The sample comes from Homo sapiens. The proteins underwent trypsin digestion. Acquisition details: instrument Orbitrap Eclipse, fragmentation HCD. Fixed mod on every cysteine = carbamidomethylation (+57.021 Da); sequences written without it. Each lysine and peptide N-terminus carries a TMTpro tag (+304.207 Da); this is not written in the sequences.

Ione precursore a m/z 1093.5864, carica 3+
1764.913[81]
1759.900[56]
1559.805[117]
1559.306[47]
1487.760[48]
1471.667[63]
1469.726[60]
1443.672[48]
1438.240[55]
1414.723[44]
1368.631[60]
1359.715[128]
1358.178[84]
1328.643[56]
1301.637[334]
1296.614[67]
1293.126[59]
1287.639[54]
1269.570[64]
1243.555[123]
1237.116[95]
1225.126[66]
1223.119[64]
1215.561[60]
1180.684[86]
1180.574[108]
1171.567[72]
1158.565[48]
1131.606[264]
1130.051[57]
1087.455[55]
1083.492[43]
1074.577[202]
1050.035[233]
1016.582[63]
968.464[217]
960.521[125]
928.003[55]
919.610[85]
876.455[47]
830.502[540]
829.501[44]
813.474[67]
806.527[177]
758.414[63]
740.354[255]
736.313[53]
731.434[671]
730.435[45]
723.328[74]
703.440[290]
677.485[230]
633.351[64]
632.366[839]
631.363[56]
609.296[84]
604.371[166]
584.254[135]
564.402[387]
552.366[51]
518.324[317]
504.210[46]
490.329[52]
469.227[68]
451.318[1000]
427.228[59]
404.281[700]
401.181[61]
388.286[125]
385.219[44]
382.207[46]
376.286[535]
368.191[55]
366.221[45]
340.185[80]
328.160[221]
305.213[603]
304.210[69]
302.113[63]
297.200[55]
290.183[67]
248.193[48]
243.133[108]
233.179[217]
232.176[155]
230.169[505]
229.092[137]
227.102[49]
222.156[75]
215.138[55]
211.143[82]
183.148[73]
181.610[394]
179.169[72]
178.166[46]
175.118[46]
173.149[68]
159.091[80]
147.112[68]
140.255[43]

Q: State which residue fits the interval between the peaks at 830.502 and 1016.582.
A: Difference 186.080, in line with tryptophan (W) (residue mass 186.079).

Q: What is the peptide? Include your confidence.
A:
1. VNNVVWDLDRPLEEDCTLELLK (confidence 0.99)

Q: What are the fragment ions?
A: y1 at 451.318, b3 at 632.366, b1 at 404.281, b4 at 731.434, cleaved tag at 305.213, b5 at 830.502, a1 at 376.286, y2 at 564.402, b19(2+) at 1301.637, b2 at 518.324, a4 at 703.440, b7 at 1131.606, b15(2+) at 1050.035, y3 at 677.485, NNV internal at 328.160, y15(2+) at 1074.577, y4 at 806.527, a3 at 604.371, NN internal at 229.092, PLEED internal at 584.254, b9 at 1359.715, y13(2+) at 960.521, b17(2+) at 1180.574, LE internal at 243.133, b18(2+) at 1237.116, y7 at 1180.684, y5 at 919.610, b20(2+) at 1358.178, PL internal at 211.143, PLE internal at 340.185, immonium W at 159.091, PL-CO internal at 183.148, b17-H2O(2+) at 1171.567, PLEE internal at 469.227, b5-NH3 at 813.474, y17(2+) at 1225.126, b6 at 1016.582, WD internal at 302.113, b10(2+) at 758.414, VWD internal at 401.181, NNVV internal at 427.228, b19-NH3(2+) at 1293.126, b16(2+) at 1130.051, TL internal at 215.138, b13(2+) at 928.003, y21(2+) at 1438.240, a2 at 490.329, CTLE internal at 504.210, b21(2+) at 1414.723, VVW internal at 385.219

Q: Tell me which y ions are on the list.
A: y1, y2, y3, y4, y5, y7, y13, y15, y17 and y21.